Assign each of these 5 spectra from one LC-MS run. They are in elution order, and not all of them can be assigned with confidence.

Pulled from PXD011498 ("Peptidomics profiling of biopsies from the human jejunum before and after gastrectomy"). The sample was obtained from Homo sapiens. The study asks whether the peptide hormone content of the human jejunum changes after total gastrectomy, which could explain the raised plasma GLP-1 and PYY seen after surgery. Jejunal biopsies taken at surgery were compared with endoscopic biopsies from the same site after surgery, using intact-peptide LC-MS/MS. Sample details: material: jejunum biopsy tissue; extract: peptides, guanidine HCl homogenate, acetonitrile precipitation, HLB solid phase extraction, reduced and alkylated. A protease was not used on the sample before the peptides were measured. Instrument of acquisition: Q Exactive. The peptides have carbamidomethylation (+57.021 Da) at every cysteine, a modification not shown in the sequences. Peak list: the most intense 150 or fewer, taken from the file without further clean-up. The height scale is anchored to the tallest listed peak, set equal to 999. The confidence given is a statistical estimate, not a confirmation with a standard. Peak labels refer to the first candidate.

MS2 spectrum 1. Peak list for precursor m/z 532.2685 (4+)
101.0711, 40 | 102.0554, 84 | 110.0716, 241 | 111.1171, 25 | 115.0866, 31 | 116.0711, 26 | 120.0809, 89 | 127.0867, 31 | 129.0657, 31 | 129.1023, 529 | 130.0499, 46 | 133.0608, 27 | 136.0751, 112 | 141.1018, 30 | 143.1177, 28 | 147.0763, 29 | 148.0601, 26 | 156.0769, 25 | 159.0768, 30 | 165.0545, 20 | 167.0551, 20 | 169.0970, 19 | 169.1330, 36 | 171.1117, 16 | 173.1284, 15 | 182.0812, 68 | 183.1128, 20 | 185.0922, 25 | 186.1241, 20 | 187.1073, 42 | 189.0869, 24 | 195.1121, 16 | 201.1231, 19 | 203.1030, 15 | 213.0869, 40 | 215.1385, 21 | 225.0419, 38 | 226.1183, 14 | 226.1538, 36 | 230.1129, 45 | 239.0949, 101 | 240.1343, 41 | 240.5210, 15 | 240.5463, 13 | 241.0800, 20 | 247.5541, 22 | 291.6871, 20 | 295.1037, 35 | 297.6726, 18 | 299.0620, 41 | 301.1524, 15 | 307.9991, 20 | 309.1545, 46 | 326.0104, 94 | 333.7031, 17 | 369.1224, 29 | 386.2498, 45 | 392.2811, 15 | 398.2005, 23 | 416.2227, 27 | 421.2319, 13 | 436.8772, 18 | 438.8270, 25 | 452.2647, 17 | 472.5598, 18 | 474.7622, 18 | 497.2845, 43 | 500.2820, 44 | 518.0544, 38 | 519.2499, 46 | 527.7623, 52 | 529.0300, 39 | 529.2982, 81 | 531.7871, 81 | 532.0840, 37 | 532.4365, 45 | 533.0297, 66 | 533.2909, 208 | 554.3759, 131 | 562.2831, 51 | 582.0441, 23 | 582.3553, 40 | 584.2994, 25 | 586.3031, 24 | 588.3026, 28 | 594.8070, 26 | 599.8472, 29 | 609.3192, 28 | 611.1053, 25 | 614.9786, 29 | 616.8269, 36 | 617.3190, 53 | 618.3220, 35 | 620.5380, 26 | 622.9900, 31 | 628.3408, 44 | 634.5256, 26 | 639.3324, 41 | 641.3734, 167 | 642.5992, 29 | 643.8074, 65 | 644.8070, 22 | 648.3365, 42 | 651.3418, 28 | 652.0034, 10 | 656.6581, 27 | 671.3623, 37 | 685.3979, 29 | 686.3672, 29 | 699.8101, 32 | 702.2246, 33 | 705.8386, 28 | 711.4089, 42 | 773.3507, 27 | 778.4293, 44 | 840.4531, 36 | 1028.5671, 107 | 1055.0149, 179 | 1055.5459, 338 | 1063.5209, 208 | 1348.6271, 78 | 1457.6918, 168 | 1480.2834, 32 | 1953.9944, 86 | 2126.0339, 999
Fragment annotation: 133.0608 y1, 230.1129 y2, 301.1524 y3, 641.3734 y6, 778.4293 y7, 562.2831 y10(2+), 643.8074 y11(2+), 472.5598 y12(3+), 386.2498 b3, 291.6871 b5(2+), 711.4089 b6, 840.4531 b7, 594.8070 b10(2+), 1348.6271 b11, 609.3192 b15(3+), 213.0869 y2-17, 699.8101 y12-17(2+), 527.7623 precursor-18(4+), 102.0554 imm(E), 110.0716 imm(H), 136.0751 imm(Y)
Peptide matches:
  TRKPVEEYANCHLARAPN (prob. 99%)
Theoretical neutral mass: 2125.0487 Da | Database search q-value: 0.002

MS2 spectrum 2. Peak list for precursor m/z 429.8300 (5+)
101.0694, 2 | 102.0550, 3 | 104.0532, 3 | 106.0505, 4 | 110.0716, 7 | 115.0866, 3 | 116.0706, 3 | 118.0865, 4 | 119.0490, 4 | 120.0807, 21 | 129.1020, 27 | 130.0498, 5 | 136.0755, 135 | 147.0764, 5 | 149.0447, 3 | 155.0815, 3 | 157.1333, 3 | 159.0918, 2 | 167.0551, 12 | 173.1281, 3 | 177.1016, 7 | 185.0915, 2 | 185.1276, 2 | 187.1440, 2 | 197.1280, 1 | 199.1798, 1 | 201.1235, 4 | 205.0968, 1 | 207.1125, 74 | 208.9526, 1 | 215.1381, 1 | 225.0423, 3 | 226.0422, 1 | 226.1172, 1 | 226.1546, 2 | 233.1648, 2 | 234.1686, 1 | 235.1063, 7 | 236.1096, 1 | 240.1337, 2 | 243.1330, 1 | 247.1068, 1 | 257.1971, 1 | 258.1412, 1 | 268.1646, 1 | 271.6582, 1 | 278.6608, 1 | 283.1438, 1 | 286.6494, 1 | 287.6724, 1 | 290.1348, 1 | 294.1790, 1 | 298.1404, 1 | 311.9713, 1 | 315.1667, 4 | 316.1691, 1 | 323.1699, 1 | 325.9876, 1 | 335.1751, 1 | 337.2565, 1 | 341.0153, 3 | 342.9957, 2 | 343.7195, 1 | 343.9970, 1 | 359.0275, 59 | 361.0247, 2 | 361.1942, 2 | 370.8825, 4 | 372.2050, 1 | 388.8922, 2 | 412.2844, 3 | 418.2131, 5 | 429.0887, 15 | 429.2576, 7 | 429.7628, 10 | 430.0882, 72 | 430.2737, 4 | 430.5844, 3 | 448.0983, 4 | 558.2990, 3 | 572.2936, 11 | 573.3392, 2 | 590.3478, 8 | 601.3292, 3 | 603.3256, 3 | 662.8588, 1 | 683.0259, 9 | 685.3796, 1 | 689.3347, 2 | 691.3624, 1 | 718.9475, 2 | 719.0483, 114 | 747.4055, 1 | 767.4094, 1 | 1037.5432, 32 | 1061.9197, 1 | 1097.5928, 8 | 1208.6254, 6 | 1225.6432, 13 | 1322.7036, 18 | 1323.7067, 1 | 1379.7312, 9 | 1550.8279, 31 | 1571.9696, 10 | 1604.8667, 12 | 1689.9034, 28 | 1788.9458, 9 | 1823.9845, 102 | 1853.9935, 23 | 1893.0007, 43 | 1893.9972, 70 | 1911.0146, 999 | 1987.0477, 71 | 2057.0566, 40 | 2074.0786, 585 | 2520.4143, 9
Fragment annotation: 106.0505 y1, 290.1348 y3, 689.3347 y6, 747.4055 y13(2+), 1550.8279 y14, 1853.9935 y16, 1911.0146 y17, 2074.0786 y18, 1037.5432 y18(2+), 235.1063 b2, 1097.5928 y9-17, 1225.6432 y10-17, 1322.7036 y11-17, 1379.7312 y12-17, 767.4094 y14-17(2+), 1689.9034 y15-17, 1893.0007 y17-18, 1893.9972 y17-17, 2057.0566 y18-17, 207.1125 a2, 155.0815 internal-GP, 177.1016 internal-GF-28, 185.0915 internal-PS, 205.0968 internal-GF, 226.1172 internal-PQ, 361.1942 internal-GFR, 101.0694 imm(Q), 120.0807 imm(F), 136.0755 imm(Y), 159.0918 imm(W), 236.1096 b2 isotope, 1323.7067 y11-17 isotope
Peptide matches:
  AYGFRGPGPQLRRGWRPSS (prob. 60%)

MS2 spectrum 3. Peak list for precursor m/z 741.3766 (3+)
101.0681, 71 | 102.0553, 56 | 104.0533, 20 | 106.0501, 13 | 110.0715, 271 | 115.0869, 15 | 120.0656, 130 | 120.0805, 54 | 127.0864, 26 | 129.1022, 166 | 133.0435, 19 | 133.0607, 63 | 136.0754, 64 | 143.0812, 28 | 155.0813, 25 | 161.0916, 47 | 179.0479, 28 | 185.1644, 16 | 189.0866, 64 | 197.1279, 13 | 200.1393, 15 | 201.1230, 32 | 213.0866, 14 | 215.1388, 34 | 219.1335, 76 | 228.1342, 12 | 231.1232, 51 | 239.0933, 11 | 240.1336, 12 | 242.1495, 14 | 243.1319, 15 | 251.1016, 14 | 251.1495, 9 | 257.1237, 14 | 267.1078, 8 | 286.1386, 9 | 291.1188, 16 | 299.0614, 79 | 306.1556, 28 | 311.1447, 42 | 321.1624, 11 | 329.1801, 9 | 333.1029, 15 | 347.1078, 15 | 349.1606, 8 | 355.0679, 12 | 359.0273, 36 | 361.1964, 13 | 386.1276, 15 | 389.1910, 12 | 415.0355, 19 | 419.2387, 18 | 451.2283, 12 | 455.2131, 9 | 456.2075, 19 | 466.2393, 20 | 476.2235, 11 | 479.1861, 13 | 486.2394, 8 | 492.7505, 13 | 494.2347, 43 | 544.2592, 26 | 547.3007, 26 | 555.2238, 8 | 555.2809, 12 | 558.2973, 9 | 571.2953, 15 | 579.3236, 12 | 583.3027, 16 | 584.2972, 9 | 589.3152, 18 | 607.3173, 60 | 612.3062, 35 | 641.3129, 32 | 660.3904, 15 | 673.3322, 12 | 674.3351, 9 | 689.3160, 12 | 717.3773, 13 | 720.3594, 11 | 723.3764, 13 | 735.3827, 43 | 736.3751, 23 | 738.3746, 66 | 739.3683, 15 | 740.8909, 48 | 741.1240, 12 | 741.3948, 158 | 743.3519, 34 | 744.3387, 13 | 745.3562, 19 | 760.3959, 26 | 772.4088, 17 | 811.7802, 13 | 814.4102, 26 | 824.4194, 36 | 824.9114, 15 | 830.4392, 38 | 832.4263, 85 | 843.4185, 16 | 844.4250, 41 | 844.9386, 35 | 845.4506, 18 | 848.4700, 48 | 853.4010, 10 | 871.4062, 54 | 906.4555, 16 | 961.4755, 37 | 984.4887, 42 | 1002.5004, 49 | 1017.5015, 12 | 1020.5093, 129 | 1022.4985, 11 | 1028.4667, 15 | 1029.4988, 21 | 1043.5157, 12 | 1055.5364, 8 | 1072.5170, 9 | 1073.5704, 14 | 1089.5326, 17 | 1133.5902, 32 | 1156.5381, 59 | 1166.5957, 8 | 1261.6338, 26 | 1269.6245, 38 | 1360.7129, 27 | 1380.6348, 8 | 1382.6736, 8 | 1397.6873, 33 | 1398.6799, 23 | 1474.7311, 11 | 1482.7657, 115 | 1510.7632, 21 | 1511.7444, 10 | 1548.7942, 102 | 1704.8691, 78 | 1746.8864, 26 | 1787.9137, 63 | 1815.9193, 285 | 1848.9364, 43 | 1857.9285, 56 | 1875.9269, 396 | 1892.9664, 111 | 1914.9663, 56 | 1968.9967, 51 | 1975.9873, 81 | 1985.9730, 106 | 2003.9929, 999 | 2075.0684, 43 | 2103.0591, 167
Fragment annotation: 120.0656 y1, 219.1335 y2, 830.4392 y7, 961.4755 y8, 1089.5326 y9, 189.0866 b2, 286.1386 b3, 494.2347 b5, 607.3173 b6, 735.3827 b7, 1020.5093 b10, 1133.5902 b11, 1548.7942 b14, 1746.8864 b16, 1875.9269 b17, 2003.9929 b18, 1002.5004 b18(2+), 2103.0591 b19, 102.0553 y1-18, 201.1230 y2-18, 329.1801 y3-18, 1072.5170 y9-17, 1848.9364 y16-17, 476.2235 b5-18, 558.2973 b11-18(2+), 1857.9285 b17-18, 1985.9730 b18-18, 1043.5157 b19-17(2+), 161.0916 a2, 466.2393 a5, 579.3236 a6, 1975.9873 a18, 2075.0684 a19, 200.1393 internal-QV-28, 228.1342 internal-QV, 242.1495 internal-IQ, 251.1495 internal-HI, 306.1556 internal-PAH, 419.2387 internal-PAHI, 456.2075 internal-PTEQ, 547.3007 internal-PAHIQ, 104.0533 imm(M), 110.0715 imm(H)
Peptide matches:
  STPAHIQIGDIQMRPTEQVT (prob. 99%)
Theoretical neutral mass: 2221.1161 Da | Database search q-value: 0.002

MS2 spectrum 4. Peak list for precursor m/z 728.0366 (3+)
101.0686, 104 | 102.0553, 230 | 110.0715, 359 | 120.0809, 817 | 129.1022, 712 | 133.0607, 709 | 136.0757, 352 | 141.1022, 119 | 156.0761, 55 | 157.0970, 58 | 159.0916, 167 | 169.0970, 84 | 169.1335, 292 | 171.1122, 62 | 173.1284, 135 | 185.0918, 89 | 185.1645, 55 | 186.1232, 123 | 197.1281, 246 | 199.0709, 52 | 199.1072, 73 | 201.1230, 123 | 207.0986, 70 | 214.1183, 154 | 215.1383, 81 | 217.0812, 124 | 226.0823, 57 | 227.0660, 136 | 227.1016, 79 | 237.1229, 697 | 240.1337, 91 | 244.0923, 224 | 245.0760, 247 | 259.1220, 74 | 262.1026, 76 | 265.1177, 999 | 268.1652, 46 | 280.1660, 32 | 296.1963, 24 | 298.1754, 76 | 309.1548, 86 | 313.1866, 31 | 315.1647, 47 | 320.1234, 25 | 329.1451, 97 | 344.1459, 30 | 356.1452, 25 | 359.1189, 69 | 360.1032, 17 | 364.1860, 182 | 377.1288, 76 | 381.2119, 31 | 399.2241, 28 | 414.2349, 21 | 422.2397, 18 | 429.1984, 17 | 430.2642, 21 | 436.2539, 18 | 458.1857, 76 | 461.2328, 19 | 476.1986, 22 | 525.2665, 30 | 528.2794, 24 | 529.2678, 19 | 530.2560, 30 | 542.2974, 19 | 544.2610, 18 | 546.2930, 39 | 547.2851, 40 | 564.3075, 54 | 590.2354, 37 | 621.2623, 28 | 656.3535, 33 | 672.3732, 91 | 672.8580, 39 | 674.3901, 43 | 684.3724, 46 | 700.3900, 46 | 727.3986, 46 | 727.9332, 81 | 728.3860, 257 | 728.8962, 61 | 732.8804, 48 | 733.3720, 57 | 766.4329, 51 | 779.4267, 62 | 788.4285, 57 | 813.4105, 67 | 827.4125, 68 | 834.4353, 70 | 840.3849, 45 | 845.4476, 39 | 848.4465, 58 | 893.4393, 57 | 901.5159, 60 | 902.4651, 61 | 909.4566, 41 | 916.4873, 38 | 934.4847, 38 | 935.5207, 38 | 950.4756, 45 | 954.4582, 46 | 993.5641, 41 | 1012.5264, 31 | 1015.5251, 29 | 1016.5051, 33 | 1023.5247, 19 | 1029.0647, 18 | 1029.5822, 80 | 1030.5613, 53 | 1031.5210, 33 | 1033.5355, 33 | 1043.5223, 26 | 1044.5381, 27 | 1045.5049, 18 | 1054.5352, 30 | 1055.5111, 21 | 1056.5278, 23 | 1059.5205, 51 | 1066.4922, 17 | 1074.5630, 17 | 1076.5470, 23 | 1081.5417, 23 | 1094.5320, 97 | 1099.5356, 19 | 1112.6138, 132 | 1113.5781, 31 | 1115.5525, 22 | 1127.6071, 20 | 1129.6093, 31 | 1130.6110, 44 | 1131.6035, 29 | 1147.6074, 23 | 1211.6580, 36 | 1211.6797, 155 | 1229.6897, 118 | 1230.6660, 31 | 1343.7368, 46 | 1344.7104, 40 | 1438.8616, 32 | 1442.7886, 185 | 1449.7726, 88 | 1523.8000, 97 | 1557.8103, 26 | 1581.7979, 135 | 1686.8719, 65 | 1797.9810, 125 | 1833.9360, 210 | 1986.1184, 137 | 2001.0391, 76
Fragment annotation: 133.0607 y1, 262.1026 y2, 377.1288 y3, 476.1986 y4, 590.2354 y5, 265.1177 b2, 364.1860 b3, 461.2328 b4, 244.0923 y2-18, 245.0760 y2-17, 359.1189 y3-18, 360.1032 y3-17, 458.1857 y4-18, 542.2974 b5-18, 788.4285 b14-17(2+), 845.4476 b15-17(2+), 237.1229 a2, 280.1660 internal-PVT-18, 296.1963 internal-VPV, 298.1754 internal-PVT, 313.1866 internal-VNV, 315.1647 internal-TVN, 329.1451 internal-NVD, 344.1459 internal-VDE, 399.2241 internal-PVTT, 414.2349 internal-TVNV, 546.2930 internal-PVTTF, 674.3901 internal-PVTTFK, 102.0553 imm(E), 120.0809 imm(F), 136.0757 imm(Y)
Peptide matches:
  TYVPVTTFKNLQTVNVDEN (prob. 90%)
Theoretical neutral mass: 2181.0954 Da | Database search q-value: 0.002

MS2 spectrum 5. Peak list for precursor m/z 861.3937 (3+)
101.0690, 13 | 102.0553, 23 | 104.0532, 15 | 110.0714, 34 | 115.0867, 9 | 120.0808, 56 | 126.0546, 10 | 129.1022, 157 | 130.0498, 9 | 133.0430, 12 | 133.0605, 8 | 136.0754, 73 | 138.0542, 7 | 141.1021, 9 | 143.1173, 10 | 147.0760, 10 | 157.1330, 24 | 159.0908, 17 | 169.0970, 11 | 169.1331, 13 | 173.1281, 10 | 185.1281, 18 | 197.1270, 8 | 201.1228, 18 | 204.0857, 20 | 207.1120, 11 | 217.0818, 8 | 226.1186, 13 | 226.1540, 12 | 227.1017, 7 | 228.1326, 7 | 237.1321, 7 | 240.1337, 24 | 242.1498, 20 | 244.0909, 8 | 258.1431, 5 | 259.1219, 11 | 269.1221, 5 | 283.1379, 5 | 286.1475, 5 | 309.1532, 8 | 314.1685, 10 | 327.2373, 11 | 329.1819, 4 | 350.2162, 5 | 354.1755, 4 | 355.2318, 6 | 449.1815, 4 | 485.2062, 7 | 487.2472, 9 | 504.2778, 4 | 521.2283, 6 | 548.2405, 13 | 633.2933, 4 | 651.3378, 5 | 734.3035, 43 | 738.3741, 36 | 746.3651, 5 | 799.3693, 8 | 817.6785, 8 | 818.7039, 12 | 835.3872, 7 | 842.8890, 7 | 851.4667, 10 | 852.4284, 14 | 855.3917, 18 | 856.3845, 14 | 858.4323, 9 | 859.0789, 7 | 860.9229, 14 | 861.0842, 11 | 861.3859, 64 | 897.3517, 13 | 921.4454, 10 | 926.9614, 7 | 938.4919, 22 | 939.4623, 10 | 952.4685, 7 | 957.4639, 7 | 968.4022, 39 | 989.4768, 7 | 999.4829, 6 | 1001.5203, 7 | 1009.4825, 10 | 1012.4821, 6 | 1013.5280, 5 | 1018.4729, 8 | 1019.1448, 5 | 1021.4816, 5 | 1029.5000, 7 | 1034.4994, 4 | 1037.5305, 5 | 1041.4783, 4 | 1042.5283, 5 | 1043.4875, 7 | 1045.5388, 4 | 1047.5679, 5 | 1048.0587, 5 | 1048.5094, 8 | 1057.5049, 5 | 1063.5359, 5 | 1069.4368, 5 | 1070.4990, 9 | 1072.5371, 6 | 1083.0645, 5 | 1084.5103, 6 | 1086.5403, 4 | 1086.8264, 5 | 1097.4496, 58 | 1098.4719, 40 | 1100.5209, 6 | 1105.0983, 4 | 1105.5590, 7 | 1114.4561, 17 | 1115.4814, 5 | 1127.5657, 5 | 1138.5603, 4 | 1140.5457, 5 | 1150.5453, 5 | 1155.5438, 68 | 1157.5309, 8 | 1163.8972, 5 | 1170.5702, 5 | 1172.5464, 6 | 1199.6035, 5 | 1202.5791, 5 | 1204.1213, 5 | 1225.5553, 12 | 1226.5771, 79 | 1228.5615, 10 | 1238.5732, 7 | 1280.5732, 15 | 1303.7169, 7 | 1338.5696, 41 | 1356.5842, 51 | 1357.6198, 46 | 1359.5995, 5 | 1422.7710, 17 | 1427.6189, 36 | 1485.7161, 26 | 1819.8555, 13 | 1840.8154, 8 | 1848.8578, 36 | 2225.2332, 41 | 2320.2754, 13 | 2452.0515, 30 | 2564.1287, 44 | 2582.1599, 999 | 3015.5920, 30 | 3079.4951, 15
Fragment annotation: 504.2778 y4, 651.3378 y5, 738.3741 y6, 851.4667 y7, 938.4919 y8, 1155.5438 y10, 1226.5771 y11, 1357.6198 y12, 1485.7161 y13, 1848.8578 y16, 286.1475 b2, 548.2405 b4, 734.3035 b6, 968.4022 b8, 1097.4496 b9, 1225.5553 b10, 1356.5842 b11, 1427.6189 b12, 487.2472 y4-17, 799.3693 y14-17(2+), 269.1221 b2-17, 1338.5696 b11-18, 102.0553 a1, 855.3917 precursor-18(3+), 861.3859 precursor(3+), 2582.1599 precursor, 329.1819 internal-AEK, 104.0532 imm(M), 120.0808 imm(F), 133.0430 imm(C(cam)), 136.0754 imm(Y)
Peptide matches:
  ERFDADYAEKMAGCSLSFRSEL (prob. 90%)
Theoretical neutral mass: 2581.1577 Da | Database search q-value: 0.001